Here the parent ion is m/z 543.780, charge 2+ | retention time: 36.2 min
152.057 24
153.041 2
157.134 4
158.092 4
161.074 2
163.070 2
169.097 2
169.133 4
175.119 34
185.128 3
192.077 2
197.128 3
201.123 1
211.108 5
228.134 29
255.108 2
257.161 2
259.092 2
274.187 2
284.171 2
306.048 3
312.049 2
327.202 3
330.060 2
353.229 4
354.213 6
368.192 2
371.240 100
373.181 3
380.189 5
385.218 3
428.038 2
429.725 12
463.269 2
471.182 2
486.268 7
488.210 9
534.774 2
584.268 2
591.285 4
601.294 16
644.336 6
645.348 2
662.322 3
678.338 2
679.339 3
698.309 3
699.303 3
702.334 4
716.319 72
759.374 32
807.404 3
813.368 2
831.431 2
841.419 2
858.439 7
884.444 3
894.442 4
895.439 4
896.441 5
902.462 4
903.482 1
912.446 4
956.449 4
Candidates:
1. LDRTDDPVR, confident
Chemical formula: C44H75N15O17; Explained intensity: 67%; Cleavages seen: 7 of 8; Order not shown by the fragments: L1-D2
Interpreted peaks:
y1-NH3	158.092
int(PV-CO)	169.133
y1	175.119
int(PV)	197.128
a2	201.123
b2-H2O	211.108
y2-NH3	257.161
y2	274.187
y3-H2O	353.229
y3-NH3	354.213
b3-NH3	368.192
y3	371.240
int(DRT)	373.181
b3	385.218
y7++	429.725
b4	486.268
int(DRTD)	488.210
precursor-H2O++	534.774
b5-NH3	584.268
b5	601.294
b6-H2O	698.309
b6-NH3	699.303
y6	702.334
b6	716.319
b7	813.368
y7-NH3	841.419
y7	858.439
a8	884.444
b8-H2O	894.442
b8-H2O isotope	895.439
b8	912.446
y8-NH3	956.449
Apparently also in the isolation window: VQVPAGSQSGR, 2+, precursor 543.29. Ions: b2 228.134, b3 327.202, y6 591.285, y7 662.322, y8 759.374

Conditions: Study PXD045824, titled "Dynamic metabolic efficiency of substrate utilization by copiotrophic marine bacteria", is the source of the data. The study covers Alteromonas macleodii and Ruegeria pomeroyi DSS-3. Experimental condition: strain: DSS-3; material: cells; medium: glucose + acetate. Proteins were cut into peptides with trypsin. Instrument | Orbitrap Fusion.